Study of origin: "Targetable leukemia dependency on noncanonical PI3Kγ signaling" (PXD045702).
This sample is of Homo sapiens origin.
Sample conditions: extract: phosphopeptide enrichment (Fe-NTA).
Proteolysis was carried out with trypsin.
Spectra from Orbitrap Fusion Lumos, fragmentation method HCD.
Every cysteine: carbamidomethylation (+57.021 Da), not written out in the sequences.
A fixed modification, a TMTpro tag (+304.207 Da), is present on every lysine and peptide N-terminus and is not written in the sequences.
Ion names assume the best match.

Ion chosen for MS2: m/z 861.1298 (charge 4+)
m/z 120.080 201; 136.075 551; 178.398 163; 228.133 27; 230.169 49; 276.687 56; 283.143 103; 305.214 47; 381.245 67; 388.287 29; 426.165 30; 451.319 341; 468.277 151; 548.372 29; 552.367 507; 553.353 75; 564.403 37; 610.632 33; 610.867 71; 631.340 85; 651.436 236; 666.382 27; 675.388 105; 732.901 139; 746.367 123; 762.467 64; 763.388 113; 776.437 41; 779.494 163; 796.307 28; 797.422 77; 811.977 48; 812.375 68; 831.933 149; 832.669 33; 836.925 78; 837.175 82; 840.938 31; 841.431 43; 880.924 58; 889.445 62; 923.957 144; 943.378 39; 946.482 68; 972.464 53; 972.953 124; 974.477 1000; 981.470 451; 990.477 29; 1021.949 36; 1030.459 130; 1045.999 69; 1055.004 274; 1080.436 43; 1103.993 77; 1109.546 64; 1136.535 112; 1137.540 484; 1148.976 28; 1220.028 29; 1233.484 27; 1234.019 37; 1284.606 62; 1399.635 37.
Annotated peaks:
m/z 451.319: y1 +K
m/z 552.367: y2 +T
m/z 276.687: y2++
m/z 651.436: y3 +V
m/z 779.494: y4 +Q
m/z 553.353: y7++ +RAV
m/z 610.867: y8++ +D
m/z 675.388: y9++ +E
m/z 732.901: y10++ +D
m/z 797.422: y11++ +E
m/z 880.924: y12++ +S[Phospho]
m/z 468.277: b1 +Y
m/z 631.340: b2 +Y
m/z 746.367: b3 +D
m/z 974.477: b5 +DI
m/z 1137.540: b6 +Y
m/z 1284.606: b7 +F
m/z 1399.635: b8 +D
m/z 762.467: y4-NH3
m/z 381.245: y4-H2O++
m/z 666.382: y9-H2O++
m/z 831.933: y12-H3PO4++
m/z 889.445: y13-H3PO4++
m/z 972.953: y14-H3PO4++
m/z 1030.459: y15-H3PO4++
m/z 1103.993: y16-H3PO4++
m/z 1233.484: b17-H3PO4++
m/z 946.482: a5
m/z 1109.546: a6
m/z 228.133: internal VQ
m/z 426.165: internal YFD
m/z 120.080: imm F
m/z 136.075: imm Y
m/z 305.214: tag ion
Possible peptides: {"YYDDIYFDS[Phospho]DS[Phospho]EDEDRAVQVTK": "99%"}
PTMs: phosphorylation on S9 and phosphorylation on S11
Calculated monoisotopic mass: 3440.4872 Da
Precursor mass error: +0.9 ppm
Bond coverage: 17 of 21
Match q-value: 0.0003
From protein: E2F-associated phosphoprotein (EAPP, Q56P03)
Protein positions: 101-122
Precursor neutral mass: 3440.490 Da